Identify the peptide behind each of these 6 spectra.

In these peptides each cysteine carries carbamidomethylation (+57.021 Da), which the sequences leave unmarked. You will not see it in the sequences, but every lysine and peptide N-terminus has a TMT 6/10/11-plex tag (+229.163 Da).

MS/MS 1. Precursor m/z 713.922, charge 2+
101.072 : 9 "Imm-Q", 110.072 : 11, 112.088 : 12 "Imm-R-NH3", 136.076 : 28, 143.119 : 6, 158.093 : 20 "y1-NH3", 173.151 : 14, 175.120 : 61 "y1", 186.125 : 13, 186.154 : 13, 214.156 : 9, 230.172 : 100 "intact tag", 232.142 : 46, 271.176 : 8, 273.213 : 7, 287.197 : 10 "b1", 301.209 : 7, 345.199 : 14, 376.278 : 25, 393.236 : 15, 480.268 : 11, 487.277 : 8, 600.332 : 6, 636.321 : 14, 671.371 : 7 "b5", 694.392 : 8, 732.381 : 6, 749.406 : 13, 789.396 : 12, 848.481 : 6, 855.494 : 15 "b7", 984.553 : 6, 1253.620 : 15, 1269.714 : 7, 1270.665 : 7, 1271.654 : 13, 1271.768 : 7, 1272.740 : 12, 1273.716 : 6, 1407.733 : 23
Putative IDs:
#1 GQAGQIAVAGAVR | 90%
Calculated monoisotopic mass: 1425.8255 Da; Explained intensity: 37%; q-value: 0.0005

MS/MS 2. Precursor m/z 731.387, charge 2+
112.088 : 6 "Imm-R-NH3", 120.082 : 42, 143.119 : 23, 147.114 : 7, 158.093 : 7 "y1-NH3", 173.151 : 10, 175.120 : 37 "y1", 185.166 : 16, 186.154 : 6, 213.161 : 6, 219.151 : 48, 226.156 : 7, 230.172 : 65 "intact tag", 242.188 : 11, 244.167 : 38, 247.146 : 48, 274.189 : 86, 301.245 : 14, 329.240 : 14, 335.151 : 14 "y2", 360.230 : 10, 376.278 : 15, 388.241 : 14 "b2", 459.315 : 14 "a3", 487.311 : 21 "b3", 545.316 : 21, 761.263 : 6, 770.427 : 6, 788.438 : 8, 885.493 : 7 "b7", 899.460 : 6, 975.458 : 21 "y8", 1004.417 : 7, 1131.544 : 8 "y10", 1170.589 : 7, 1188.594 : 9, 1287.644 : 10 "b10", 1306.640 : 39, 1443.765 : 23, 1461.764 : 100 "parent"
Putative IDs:
#1 TGVPTAELECR | 90%
Calculated monoisotopic mass: 1460.7496 Da; Explained intensity: 38%; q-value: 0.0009

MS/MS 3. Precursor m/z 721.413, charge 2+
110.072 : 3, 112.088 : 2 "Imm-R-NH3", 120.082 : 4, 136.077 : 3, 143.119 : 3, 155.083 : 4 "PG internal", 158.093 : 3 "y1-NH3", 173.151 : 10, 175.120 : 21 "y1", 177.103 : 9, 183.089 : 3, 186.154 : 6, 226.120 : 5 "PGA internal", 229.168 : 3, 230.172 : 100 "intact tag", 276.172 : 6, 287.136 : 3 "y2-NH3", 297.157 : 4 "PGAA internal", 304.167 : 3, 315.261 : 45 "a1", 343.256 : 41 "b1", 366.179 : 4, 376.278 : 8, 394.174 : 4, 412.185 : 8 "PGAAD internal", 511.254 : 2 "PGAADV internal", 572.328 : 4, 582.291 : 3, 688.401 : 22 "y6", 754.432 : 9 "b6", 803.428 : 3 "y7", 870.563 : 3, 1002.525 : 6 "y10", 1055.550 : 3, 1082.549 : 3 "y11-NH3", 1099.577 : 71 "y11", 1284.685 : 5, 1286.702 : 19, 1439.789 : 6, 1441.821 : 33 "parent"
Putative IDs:
#1 IPGAADVATLER | 99%
Calculated monoisotopic mass: 1440.8139 Da; Explained intensity: 78%; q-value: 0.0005

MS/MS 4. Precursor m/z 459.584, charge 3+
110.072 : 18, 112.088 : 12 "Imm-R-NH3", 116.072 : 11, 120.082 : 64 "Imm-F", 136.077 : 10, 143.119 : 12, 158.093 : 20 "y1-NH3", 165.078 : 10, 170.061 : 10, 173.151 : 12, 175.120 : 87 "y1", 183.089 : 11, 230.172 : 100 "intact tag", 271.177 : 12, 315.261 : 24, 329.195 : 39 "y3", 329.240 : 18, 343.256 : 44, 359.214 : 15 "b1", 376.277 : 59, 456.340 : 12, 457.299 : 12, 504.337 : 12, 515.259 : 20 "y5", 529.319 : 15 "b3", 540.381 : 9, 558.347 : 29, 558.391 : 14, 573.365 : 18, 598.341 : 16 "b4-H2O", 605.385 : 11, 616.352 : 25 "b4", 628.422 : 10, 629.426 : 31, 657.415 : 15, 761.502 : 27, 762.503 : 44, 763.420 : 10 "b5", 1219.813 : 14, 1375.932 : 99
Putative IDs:
#1 EVASFVADGPR | 99%
Calculated monoisotopic mass: 1375.7299 Da; Explained intensity: 41%; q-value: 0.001

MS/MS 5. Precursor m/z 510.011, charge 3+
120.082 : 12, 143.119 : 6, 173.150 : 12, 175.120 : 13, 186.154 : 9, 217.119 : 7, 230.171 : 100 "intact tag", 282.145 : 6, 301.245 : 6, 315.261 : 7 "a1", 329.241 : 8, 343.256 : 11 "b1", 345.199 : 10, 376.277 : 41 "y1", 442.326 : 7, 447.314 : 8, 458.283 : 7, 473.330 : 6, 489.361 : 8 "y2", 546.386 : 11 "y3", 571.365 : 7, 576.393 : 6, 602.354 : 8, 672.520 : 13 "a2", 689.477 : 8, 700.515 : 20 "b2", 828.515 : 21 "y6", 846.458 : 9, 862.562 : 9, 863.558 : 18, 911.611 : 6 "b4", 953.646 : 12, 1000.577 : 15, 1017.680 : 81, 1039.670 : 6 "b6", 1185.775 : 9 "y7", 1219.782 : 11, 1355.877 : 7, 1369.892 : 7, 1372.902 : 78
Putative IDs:
#1 LKPNAGLK | 99%
Calculated monoisotopic mass: 1527.0117 Da; Explained intensity: 39%; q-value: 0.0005

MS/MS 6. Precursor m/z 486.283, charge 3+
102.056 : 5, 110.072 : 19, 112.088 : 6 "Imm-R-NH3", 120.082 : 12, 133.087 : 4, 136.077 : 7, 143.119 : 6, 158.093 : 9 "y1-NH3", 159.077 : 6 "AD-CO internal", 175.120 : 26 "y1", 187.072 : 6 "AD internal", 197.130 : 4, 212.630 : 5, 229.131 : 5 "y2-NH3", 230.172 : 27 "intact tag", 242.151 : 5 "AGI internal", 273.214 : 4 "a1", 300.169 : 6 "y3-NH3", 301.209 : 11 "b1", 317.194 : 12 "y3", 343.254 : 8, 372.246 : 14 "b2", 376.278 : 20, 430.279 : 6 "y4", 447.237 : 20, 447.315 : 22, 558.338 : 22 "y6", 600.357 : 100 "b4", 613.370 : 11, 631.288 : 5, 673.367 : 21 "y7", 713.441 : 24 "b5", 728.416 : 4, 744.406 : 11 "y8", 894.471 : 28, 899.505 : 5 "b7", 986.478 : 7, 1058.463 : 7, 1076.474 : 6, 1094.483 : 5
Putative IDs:
#1 AALDLADAGIAAR | 99%
Calculated monoisotopic mass: 1455.8248 Da; Explained intensity: 61%; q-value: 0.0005

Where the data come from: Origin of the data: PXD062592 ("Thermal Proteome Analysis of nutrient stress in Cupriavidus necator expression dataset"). Sample: Cupriavidus necator H16. Cells lysed in urea or heated over a 30–100 °C gradient then lysed; tryptic digestion, TMT-10plex labelling for thermal profiling; nano-LC C18, 300 min gradient; Q Exactive positive mode, top-12 DDA HCD; MaxQuant search. Digestion: trypsin. What were the spectra measured on? Q Exactive. The peak lists were processed by MaxQuant, which moves fragments of known charge to their 1+ m/z.